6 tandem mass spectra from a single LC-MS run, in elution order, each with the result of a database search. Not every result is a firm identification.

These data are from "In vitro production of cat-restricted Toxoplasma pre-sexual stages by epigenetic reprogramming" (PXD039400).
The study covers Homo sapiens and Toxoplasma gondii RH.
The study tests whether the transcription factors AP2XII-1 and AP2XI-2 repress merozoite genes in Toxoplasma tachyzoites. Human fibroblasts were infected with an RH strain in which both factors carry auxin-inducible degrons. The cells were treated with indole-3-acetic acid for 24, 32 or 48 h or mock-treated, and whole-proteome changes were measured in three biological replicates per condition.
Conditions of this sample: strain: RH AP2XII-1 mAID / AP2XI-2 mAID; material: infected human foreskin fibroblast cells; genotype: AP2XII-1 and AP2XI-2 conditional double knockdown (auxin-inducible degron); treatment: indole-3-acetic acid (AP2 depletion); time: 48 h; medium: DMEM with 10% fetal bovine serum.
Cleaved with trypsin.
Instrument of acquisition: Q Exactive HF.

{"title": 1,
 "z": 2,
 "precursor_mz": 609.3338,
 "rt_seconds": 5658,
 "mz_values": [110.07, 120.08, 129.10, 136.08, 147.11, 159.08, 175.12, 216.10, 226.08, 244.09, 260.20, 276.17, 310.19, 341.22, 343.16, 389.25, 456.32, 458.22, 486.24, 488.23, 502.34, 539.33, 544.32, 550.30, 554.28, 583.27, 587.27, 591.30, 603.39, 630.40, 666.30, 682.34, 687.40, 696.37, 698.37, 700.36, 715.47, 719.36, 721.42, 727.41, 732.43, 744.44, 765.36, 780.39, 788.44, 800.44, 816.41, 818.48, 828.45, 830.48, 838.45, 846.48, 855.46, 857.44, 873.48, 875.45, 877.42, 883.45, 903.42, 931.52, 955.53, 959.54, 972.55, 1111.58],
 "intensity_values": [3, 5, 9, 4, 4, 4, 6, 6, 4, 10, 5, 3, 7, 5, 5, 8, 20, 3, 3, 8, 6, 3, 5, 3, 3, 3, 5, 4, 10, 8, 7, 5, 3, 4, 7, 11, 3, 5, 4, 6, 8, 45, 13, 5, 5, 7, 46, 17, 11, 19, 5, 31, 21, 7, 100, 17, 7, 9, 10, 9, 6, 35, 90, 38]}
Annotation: 147.11 y1 | 260.20 y2 | 456.32 y4 | 603.39 y5 | 732.43 y6 | 846.48 y7 | 486.24 b5 | 129.10 y1-H2O | 120.08 imm(F)
Proposed peptide: SANVNEFPVLK (70%); anything else (30%)

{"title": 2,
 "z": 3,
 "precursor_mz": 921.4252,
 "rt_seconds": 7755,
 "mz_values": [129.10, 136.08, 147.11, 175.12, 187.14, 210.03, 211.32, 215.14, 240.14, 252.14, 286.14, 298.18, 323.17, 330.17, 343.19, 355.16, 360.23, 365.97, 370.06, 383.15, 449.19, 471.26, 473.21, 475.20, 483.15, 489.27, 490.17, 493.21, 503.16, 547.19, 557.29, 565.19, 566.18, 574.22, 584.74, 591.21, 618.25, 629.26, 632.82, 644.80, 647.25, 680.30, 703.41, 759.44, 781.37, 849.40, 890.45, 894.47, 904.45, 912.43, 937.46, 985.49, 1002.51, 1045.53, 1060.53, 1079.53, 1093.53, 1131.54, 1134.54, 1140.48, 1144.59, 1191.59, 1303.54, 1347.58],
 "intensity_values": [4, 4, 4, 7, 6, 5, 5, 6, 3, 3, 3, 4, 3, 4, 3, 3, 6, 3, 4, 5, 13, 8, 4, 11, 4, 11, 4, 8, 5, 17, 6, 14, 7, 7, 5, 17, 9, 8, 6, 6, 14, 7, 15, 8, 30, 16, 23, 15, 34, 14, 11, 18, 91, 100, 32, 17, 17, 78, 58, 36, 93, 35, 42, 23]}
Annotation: none
Proposed peptide: not identified

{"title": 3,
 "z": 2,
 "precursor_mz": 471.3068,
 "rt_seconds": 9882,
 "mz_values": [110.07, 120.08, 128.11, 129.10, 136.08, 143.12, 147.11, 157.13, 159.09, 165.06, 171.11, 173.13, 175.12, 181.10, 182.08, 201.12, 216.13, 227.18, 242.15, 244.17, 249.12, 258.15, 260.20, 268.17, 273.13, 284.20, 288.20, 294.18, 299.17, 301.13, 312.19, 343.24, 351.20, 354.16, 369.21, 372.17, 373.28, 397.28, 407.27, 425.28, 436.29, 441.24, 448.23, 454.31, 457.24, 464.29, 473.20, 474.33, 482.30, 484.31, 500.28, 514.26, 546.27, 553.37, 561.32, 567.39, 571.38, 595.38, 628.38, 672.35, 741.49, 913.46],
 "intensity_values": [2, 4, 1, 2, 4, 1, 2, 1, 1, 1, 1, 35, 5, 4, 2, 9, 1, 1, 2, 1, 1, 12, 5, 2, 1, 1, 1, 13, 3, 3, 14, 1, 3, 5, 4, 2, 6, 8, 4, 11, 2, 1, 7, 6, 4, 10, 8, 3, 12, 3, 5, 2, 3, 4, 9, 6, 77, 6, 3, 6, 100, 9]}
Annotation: 147.11 y1 | 260.20 y2 | 373.28 y3 | 474.33 y4 | 571.38 y5 | 741.49 y7 | 201.12 b2 | 258.15 b3 | 129.10 y1-H2O | 553.37 y5-H2O | 173.13 a2 | 143.12 internal-LG-CO | 171.11 internal-LG | 227.18 internal-LL | 268.17 internal-GLP | 284.20 internal-LGL | 294.18 internal-LPT-H2O | 312.19 internal-LPT | 369.21 internal-GLPT | 425.28 internal-LPTL
Proposed peptide: SLGLPTLLK (95%)

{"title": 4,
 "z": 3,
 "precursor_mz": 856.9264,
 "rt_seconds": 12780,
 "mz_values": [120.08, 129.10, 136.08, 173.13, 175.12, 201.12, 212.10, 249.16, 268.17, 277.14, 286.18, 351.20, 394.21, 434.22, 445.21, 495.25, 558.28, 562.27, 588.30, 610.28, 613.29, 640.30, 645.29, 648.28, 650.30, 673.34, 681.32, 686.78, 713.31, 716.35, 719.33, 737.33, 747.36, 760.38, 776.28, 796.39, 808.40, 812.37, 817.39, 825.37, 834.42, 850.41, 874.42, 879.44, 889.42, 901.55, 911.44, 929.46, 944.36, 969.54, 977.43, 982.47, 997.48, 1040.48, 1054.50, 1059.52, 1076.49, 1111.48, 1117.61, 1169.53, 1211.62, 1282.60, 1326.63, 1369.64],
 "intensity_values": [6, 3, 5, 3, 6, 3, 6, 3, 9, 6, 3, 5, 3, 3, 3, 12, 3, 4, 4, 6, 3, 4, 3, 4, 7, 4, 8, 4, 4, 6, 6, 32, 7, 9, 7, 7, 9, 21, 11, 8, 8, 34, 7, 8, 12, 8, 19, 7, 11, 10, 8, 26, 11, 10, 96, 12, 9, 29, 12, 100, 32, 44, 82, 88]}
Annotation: none
Proposed peptide: unidentified

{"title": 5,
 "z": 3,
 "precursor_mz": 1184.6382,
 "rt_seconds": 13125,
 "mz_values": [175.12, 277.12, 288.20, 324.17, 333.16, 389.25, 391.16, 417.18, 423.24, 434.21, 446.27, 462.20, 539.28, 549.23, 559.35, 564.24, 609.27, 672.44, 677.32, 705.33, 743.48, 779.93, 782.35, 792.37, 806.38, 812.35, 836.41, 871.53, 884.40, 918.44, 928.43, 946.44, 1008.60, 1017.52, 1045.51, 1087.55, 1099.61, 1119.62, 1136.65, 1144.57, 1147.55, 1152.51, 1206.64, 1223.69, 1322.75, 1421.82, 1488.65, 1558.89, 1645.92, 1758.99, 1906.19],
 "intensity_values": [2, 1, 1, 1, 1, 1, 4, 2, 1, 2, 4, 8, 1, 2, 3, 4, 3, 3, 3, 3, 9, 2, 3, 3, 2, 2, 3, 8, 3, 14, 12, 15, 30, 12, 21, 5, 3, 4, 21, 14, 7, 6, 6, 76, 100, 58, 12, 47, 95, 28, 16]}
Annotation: none
Proposed peptide: no reliable match

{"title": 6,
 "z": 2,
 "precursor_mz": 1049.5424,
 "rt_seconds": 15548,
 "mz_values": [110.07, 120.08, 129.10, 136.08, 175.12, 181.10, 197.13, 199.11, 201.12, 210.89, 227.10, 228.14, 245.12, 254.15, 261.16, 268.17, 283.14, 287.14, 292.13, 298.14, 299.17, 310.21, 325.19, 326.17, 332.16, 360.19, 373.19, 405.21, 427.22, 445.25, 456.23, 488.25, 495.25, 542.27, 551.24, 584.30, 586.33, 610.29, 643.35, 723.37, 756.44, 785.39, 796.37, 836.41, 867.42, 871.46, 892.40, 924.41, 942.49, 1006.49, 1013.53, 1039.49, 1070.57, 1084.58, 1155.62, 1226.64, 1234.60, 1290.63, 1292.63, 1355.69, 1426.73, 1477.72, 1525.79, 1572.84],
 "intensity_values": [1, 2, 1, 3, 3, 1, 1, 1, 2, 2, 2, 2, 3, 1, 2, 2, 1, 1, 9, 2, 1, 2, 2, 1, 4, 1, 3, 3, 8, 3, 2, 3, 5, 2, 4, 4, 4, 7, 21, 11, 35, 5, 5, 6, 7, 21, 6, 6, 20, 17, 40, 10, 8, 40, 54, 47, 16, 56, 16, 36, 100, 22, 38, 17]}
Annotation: 175.12 y1 | 360.19 y4 | 488.25 y6 | 1084.58 y12 | 1155.62 y13 | 1426.73 y16 | 299.17 b3 | 584.30 b12-NH3^2 | 723.37 b15-H2O^2 | 110.07 imm(H) | 120.08 imm(F)
Proposed peptide: QLGC[Carbamidomethyl]GRALSALGAAHFGAGAGR (30%); anything else (70%)